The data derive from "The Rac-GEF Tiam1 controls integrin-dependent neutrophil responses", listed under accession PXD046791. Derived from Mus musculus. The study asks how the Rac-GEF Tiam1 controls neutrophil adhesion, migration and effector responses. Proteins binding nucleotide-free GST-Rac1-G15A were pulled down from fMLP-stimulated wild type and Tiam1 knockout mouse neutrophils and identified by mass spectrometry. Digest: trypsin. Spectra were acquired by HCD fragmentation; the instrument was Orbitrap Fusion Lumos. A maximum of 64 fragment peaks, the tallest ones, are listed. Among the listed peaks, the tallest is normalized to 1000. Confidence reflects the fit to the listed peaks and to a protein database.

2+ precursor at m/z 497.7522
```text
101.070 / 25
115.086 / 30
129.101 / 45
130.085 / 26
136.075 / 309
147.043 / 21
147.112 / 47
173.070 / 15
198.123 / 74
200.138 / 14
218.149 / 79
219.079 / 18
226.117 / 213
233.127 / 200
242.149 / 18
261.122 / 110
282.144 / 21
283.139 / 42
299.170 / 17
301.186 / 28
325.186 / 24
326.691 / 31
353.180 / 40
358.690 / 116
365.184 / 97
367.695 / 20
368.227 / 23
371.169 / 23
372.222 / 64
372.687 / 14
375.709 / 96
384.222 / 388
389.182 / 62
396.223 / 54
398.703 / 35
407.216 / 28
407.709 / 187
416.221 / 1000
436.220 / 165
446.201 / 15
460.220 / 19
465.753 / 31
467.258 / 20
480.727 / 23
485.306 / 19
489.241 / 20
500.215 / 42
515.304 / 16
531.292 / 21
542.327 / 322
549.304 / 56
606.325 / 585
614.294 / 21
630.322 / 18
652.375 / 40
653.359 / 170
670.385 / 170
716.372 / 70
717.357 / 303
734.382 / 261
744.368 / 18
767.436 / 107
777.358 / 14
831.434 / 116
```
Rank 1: YPQGLAM[+15.9949]AK
Est. probability: 0.99
Mods: oxidation on M7; Formula: C44H71N11O13S; Matched intensity: 86%; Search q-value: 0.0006; Peptide ends: one end was not made by the enzyme; Stretches of unproven order: none
Fragment matches:
* 416.221 = y8^2+
* 606.325 = y6
* 384.222 = y8-CH4SO^2+
* 542.327 = y6-CH4SO
* 136.075 = immonium Y
* 717.357 = y7-NH3
* 734.382 = y7
* 226.117 = internal-PQ
* 233.127 = a2
* 407.709 = y8-NH3^2+
* 670.385 = y7-CH4SO
* 436.220 = y4
* 831.434 = y8
* 261.122 = b2
* 767.436 = y8-CH4SO
* 365.184 = y3
* 218.149 = y2
* 198.123 = internal-PQ-CO
* 372.222 = y4-CH4SO
* 389.182 = b3
* 549.304 = y5
* 396.223 = internal-PQGL
* 147.112 = y1
* 129.101 = y1-H2O
* 283.139 = internal-PQG
* 465.753 = p-CH4SO^2+
* 301.186 = y3-CH4SO
* 130.085 = y1-NH3
* 101.070 = immonium Q
* 371.169 = b3-H2O
* 614.294 = internal-PQGLAM[+15.9949]
* 367.695 = y7^2+
* 467.258 = internal-PQGLA
* 489.241 = p-NH3^2+
* 485.306 = y5-CH4SO
* 242.149 = internal-GLA
* 219.079 = internal-AM[+15.9949]
* 630.322 = b6
* 299.170 = internal-QGL
* 446.201 = b4
* 200.138 = y2-H2O
* 777.358 = b7